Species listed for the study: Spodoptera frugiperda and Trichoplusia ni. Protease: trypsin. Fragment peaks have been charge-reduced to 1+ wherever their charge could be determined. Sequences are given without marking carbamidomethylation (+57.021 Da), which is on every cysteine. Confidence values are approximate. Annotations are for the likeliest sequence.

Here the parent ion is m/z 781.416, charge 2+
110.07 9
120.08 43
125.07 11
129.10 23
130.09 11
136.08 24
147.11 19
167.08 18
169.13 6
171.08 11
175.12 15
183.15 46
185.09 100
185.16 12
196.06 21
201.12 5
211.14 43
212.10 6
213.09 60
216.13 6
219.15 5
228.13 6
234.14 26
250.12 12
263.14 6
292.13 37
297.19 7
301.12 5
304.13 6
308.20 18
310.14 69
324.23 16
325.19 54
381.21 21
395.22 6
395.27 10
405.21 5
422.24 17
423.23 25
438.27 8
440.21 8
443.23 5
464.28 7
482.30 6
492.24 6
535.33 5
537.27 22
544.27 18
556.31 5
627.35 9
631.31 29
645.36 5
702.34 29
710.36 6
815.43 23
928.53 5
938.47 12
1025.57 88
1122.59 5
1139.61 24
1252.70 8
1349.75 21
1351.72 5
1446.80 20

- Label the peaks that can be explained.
  147.11 y1, 234.14 y2, 381.21 y3, 544.27 y4, 631.31 y5, 702.34 y6, 815.43 y7, 1025.57 y9, 1139.61 y10, 1252.70 y11, 1349.75 y12, 1446.80 y13, 213.09 b2, 310.14 b3, 423.23 b4, 537.27 b5, 129.10 y1-H2O, 130.09 y1-NH3, 216.13 y2-H2O, 1122.59 y10-NH3, 292.13 b3-H2O, 405.21 b4-H2O, 185.09 a2, 183.15 int PL-CO, 211.14 int PL, 212.10 int NP, 228.13 int LN, 308.20 int PPL, 324.23 int PLL, 325.19 int PLN, 422.24 int PPLN, 438.27 int LNPL, 482.30 int PLLAS, 535.33 int PLNPL, 645.36 int PLLASY, 120.08 imm(F), 136.08 imm(Y)

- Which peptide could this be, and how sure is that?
  DPPLNPLLASYFSK (99%)

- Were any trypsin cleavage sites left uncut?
  Missed cleavages: none.